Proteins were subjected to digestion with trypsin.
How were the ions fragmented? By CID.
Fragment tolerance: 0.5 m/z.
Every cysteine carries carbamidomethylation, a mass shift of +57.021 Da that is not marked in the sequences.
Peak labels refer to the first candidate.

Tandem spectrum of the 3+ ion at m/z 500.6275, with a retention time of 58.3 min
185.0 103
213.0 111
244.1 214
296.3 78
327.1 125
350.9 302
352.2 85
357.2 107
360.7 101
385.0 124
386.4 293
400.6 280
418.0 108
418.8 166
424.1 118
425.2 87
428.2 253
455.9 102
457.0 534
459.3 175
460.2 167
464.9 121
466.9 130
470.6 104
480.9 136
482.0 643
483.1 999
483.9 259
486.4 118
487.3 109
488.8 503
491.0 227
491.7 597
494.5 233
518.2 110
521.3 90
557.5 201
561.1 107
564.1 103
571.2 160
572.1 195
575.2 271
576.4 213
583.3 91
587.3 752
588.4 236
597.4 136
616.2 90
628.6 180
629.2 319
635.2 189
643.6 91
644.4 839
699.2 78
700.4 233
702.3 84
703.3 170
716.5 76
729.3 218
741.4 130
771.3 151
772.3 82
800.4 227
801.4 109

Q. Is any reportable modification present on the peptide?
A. No, none to report.

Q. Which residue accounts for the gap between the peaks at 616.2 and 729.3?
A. They sit 113.1 apart, and that matches leucine or isoleucine (L/I) (residue mass 113.1).

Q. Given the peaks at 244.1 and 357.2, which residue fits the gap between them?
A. They sit 113.1 apart, and that matches leucine or isoleucine (L/I) (residue mass 113.1).

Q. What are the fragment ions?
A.
* 244.1 = y2 +PK
* 357.2 = y3 +I
* 587.3 = y5 +TE
* 700.4 = y6 +L
* 350.9 = y6^2
* 386.4 = y7^2 +A
* 557.5 = y11^2
* 644.4 = y13^2 +SS
* 213.0 = b2 +IV
* 616.2 = b7
* 729.3 = b8 +L
* 800.4 = b9 +A
* 457.0 = b10^2 +L
* 629.2 = b13^2 +TEI
* 588.4 = y5+i
* 801.4 = b9+i

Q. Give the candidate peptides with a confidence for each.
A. IVSSTGALALTEIPK 99%

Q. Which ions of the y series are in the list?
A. y2, y3, y5, y6, y7, y11 and y13.

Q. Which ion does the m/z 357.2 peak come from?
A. The ion y3 gives the peak at m/z 357.2; it corresponds to the last 3 residues (IPK), charge 1+.